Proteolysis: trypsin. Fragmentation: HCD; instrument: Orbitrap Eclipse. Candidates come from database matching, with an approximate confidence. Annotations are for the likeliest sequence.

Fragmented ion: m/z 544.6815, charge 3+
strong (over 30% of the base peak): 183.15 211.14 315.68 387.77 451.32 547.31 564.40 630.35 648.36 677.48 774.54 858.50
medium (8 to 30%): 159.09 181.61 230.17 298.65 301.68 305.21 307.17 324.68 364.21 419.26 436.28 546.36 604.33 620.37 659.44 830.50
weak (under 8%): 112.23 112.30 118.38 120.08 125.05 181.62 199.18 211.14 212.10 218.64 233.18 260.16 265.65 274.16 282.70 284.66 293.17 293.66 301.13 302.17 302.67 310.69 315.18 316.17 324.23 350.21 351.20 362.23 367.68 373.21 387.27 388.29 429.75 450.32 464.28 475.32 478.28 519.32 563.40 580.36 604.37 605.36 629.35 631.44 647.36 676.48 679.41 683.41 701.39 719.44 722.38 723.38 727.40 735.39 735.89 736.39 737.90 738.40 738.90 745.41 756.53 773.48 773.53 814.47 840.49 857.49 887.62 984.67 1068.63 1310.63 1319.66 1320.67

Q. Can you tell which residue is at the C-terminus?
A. It is lysine (K).

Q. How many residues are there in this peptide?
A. Residue count: 9.

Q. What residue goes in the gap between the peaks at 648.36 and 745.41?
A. The two peaks differ by 97.05; this matches proline (P), residue mass 97.05.

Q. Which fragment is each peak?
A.
y1 +K[+304.2071] 451.32
y2 +I 564.40
y2^2+ 282.70
y3 +L 677.48
y4 +P 774.54
y4^2+ 387.77
y5 +L 887.62
y6 +P 984.67
b1 +[+304.2071]-N 419.26
b2 +Q 547.31
b3 +T 648.36
b4 +P 745.41
b5 +L 858.50
b7 +PL 1068.63
y4-H2O 756.53
b3-H2O 630.35
b4-H2O 727.40
b5-H2O 840.49
a2 519.32
a3 620.37
a5 830.50
int(PL-CO) 183.15
int(PL) 211.14
int(LPL) 324.23
whole tag 305.21

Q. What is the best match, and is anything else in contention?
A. [+304.2071]-NQTPLPLIK[+304.2071] - 99%